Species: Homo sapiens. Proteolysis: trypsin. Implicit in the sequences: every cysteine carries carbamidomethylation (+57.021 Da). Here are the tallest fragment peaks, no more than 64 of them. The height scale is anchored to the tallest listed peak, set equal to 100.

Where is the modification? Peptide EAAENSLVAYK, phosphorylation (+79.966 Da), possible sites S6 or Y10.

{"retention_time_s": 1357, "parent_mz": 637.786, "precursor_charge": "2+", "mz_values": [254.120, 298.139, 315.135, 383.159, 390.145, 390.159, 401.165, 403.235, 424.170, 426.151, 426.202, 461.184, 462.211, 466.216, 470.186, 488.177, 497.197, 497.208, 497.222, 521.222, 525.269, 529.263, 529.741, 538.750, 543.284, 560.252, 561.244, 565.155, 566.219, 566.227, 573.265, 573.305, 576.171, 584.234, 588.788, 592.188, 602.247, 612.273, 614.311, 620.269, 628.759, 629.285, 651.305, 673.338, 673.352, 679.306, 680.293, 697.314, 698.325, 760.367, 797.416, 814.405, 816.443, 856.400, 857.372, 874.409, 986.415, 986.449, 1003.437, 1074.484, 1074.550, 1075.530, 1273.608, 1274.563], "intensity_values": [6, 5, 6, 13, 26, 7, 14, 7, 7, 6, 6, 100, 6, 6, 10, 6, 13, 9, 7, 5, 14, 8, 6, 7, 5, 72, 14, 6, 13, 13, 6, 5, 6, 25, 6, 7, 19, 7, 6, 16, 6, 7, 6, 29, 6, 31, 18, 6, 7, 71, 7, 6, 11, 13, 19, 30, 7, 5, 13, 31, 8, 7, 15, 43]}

The site is Y10, and the peptide is written EAAENSLVAY(+79.97)K. y3 at 461.184, y4 at 560.252 and y5 at 673.338: consistent with Y10, not with S6.

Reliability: very strong, 99%
Annotated peaks:
b4-H2O	383.159
y2	390.145
b4	401.165
y3	461.184
b5-H2O	497.197
y4	560.252
y10^2	573.265
b6-H2O	584.234
precursor-H3PO4^2	588.788
b6	602.247
precursor-NH3^2	629.285
y5	673.338
b7-H2O	697.314
y6	760.367
b8	814.405
y7-H2O	856.400
y7-NH3	857.372
y7	874.409
y8-NH3	986.415
y8	1003.437
y9	1074.484